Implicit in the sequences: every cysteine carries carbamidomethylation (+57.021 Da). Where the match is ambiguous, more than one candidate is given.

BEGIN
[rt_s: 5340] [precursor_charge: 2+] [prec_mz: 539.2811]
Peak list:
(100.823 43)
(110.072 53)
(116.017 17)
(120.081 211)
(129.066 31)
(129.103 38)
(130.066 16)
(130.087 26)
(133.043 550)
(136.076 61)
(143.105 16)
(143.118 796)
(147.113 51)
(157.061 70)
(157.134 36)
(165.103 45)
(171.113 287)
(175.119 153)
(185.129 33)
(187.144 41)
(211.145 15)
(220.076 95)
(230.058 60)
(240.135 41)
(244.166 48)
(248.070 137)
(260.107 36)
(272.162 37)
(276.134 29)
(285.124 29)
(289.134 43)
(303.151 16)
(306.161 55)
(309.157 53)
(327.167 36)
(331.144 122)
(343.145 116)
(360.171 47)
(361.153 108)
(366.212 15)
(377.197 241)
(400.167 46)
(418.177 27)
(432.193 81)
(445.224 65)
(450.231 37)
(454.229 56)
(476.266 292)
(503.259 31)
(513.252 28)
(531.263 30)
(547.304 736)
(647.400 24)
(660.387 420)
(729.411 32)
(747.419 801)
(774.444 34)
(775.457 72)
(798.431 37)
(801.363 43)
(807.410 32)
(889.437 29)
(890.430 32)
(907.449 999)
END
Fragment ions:
175.119,y1
306.161,y2
377.197,y3
476.266,y4
547.304,y5
660.387,y6
747.419,y7
907.449,y8
454.229,y8++
171.113,b2
331.144,b3
418.177,b4
531.263,b5
289.134,y2-NH3
360.171,y3-NH3
729.411,y7-H2O
889.437,y8-H2O
890.430,y8-NH3
445.224,y8-H2O++
400.167,b4-H2O
513.252,b5-H2O
143.118,a2
303.151,a3
157.134,int. LA-CO
185.129,int. LA
220.076,int. CS-CO
230.058,int. CS-H2O
248.070,int. CS
260.107,int. VC
272.162,int. SLA
343.145,int. CSL-H2O
361.153,int. CSL
432.193,int. CSLA
133.043,C(cam) immonium
Peptide: AVCSLAVAMR
Confidence: high, 99%
Formula: C44H80N14O13S2; Intensity explained: 84%; Bonds covered: 8 of 9; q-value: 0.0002; Species: Gallus gallus; Peptide ends: one end was not made by the enzyme

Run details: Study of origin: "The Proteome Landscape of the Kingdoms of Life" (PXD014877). A survey of the proteomes of about 100 taxonomically diverse organisms from all kingdoms of life (bacteria, archaea, protists, fungi, plants, animals), measured with one standardized workflow using a microstructured chromatography column. Eukaryotic digests were split into 8 high-pH reversed-phase fractions, while prokaryotes were measured as single runs. The data are used to compare proteome composition across species and to train peptide property prediction. Sample details: organism: Gallus gallus; fraction: high-pH fraction 7. Enzymatic digestion was performed using trypsin. Data were collected with HCD fragmentation on Q Exactive.